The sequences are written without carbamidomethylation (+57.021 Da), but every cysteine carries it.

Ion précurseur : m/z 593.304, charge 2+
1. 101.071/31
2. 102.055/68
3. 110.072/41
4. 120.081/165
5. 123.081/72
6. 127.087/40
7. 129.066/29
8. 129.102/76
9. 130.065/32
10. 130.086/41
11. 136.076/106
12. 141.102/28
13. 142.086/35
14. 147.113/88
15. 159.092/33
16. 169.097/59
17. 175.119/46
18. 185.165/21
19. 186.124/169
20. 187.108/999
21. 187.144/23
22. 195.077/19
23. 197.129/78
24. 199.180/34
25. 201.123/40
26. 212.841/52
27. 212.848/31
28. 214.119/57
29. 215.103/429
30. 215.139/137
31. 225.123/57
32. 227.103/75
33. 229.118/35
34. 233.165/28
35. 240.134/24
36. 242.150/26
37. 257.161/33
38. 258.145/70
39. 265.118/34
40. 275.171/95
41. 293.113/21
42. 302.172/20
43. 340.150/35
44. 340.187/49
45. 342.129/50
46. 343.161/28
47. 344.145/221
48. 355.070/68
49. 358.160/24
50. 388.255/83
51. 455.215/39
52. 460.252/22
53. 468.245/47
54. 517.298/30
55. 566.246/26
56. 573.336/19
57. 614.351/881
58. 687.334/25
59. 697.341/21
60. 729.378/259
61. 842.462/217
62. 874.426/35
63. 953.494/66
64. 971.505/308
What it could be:
1. VDELDEPQKL 0.70
2. VDELDPEQKL 0.25
These differ by one swap of neighbours.
Precursor neutral mass: 1184.593 Da
Matched peaks, taking the likeliest candidate:
1. 101.071/31 Q immonium
2. 102.055/68 E immonium
3. 110.072/41 unknown
4. 120.081/165 unknown
5. 123.081/72 unknown
6. 127.087/40 unknown
7. 129.066/29 unknown
8. 129.102/76 unknown
9. 130.065/32 unknown
10. 130.086/41 unknown
11. 136.076/106 unknown
12. 141.102/28 unknown
13. 142.086/35 unknown
14. 147.113/88 unknown
15. 159.092/33 unknown
16. 169.097/59 unknown
17. 175.119/46 unknown
18. 185.165/21 unknown
19. 186.124/169 unknown
20. 187.108/999 a_2
21. 187.144/23 unknown
22. 195.077/19 unknown
23. 197.129/78 unknown
24. 199.180/34 unknown
25. 201.123/40 int(LD-28)
26. 212.841/52 unknown
27. 212.848/31 unknown
28. 214.119/57 unknown
29. 215.103/429 b_2
30. 215.139/137 unknown
31. 225.123/57 unknown
32. 227.103/75 int(EP)
33. 229.118/35 int(LD)
34. 233.165/28 unknown
35. 240.134/24 unknown
36. 242.150/26 unknown
37. 257.161/33 int(QK)
38. 258.145/70 unknown
39. 265.118/34 unknown
40. 275.171/95 unknown
41. 293.113/21 unknown
42. 302.172/20 unknown
43. 340.150/35 int(DEL-18)
44. 340.187/49 unknown
45. 342.129/50 int(DEP)
46. 343.161/28 unknown
47. 344.145/221 b_3
48. 355.070/68 unknown
49. 358.160/24 int(DEL)
50. 388.255/83 y_3
51. 455.215/39 int(LDEP)
52. 460.252/22 unknown
53. 468.245/47 unknown
54. 517.298/30 unknown
55. 566.246/26 unknown
56. 573.336/19 unknown
57. 614.351/881 y_5
58. 687.334/25 unknown
59. 697.341/21 unknown
60. 729.378/259 y_6
61. 842.462/217 y_7
62. 874.426/35 unknown
63. 953.494/66 y_8-18
64. 971.505/308 y_8

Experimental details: The sample was obtained from Nicotiana benthamiana. Experimental condition: material: leaf; extract: streptavidin-enriched biotinylated proteins; treatment: biotin labelling; method: Q Exactive HF, top7; pooled peak list. The proteins underwent trypsin digestion. Note that fragments of known charge are reported as if singly charged.